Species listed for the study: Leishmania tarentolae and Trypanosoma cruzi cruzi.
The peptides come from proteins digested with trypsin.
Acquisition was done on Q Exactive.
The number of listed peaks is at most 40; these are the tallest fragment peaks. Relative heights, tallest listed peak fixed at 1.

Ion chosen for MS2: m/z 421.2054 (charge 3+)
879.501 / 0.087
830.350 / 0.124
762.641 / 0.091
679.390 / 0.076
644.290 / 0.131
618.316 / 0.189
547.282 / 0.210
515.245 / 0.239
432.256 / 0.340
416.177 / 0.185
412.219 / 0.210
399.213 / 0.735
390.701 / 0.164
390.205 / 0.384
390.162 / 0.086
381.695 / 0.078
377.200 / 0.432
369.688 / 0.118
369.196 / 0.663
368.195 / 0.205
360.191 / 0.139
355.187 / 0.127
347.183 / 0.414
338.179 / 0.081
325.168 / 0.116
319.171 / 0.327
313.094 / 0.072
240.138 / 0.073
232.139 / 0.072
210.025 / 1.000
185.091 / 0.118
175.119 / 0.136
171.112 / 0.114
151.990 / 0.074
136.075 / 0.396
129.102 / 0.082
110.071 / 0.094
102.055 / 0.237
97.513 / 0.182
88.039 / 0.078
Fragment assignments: 88.039 is imm(D) | 102.055 is imm(E) | 175.119 is y1 | 232.139 is y2 | 319.171 is y3 | 416.177 is b4 | 432.256 is y4 | 515.245 is b5 | 547.282 is y5 | 618.316 is y6 | 644.290 is b6 | 830.350 is b8
Rank 1: KGDDVEADLSGR
Confidence: 99%
PTMs: none
Elemental formula: C50H84N16O22
Calculated mass: 1260.5946 Da
Precursor mass error: -0.2 ppm
Neutral mass: 1260.594 Da
Order not fixed by the main ion series: K1-D4